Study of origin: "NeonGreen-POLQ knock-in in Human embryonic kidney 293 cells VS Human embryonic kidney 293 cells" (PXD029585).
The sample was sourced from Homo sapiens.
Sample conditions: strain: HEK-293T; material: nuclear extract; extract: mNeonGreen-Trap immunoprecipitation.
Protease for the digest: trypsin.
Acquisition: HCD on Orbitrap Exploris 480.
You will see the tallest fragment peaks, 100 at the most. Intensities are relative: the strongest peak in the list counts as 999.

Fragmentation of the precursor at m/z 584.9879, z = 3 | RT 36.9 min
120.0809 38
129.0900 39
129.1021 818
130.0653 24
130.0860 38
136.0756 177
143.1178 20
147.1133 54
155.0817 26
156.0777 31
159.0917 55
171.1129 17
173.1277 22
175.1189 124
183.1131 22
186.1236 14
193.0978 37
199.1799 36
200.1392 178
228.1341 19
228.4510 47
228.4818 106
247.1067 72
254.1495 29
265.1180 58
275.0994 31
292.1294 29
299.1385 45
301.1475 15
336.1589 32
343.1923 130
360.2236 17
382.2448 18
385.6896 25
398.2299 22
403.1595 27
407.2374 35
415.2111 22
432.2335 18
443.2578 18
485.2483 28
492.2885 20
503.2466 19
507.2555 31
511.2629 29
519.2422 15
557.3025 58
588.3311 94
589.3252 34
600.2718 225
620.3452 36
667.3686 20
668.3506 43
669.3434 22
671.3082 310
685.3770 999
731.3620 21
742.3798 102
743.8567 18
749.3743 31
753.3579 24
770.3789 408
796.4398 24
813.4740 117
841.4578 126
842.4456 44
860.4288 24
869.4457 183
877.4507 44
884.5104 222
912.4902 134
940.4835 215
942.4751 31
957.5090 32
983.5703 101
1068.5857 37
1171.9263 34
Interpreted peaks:
- y6, 685.3770
- b8, 770.3789
- b7, 671.3082
- b6, 600.2718
- y8, 884.5104
- b10, 940.4835
- b9, 869.4457
- AK internal, 200.1392
- a10, 912.4902
- y6 2+, 343.1923
- y1, 175.1189
- y7, 813.4740
- a8, 742.3798
- y9, 983.5703
- y5, 588.3311
- immonium W, 159.0917
- y6-NH3, 668.3506
- b11, 1068.5857
- y7 2+, 407.2374
- b7 2+, 336.1589
- PGVWA internal, 511.2629
- PGV internal, 254.1495
- b6-NH3 2+, 292.1294
- b5, 485.2483
- PG internal, 155.0817
- b8 2+, 385.6896
- y7-NH3, 796.4398
- b8-NH3, 753.3579
- y3-NH3, 415.2111
- AV-CO internal, 143.1178
- y9 2+, 492.2885
- KPGV internal, 382.2448
- y3, 432.2335
- AV internal, 171.1129
Call: RAEAGDAVVAKPGVWAR
Conf.: confident, 99%
Modified residues: none | Elemental formula: C77H125N25O22 | Calculated mass: 1751.9431 Da | Share of listed intensity explained: 62% | Observed mass: 1751.942 Da | Order not fixed by the main ion series: R1-G5, G13-V14, W15-A16